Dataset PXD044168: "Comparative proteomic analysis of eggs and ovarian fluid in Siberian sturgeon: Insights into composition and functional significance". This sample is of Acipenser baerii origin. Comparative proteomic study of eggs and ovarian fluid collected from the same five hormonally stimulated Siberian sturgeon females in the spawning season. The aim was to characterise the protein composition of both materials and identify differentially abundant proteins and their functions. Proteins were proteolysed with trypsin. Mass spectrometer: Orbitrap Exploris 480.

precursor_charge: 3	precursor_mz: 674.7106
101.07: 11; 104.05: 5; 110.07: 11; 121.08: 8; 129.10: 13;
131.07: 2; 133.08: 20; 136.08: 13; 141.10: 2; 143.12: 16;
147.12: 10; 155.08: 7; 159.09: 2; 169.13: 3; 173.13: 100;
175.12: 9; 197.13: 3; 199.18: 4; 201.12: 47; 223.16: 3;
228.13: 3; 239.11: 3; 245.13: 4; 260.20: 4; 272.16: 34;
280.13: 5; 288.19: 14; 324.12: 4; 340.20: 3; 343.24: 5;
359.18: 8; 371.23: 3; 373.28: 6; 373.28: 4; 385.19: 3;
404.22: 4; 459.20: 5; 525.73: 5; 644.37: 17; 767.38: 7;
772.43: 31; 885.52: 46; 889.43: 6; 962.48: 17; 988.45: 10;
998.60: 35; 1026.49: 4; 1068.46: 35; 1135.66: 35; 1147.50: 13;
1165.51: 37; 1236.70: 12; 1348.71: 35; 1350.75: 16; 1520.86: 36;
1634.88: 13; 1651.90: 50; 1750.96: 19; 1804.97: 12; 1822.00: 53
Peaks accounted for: {"175.12": "y1", "644.37": "y6", "772.43": "y7", "885.52": "y8", "998.60": "y9", "1135.66": "y10", "1236.70": "y11", "1350.75": "y12", "1520.86": "y14", "1651.90": "y15", "1750.96": "y16", "1822.00": "y17", "201.12": "b2", "272.16": "b3", "371.23": "b4", "1634.88": "y15-NH3", "1804.97": "y17-NH3", "173.13": "a2", "343.24": "a4", "228.13": "internal-IN", "239.11": "internal-TH", "359.18": "internal-AVMG", "101.07": "imm. Q", "104.05": "imm. M", "110.07": "imm. H"}
Best hit: TVAVMGINTHLIQAGVELR (confident, 99%)
Formula: C88H152N26O26S
Share of listed intensity explained: 65%
Bond coverage: 12 of 18
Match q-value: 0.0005
Cleavage: one end was not made by the enzyme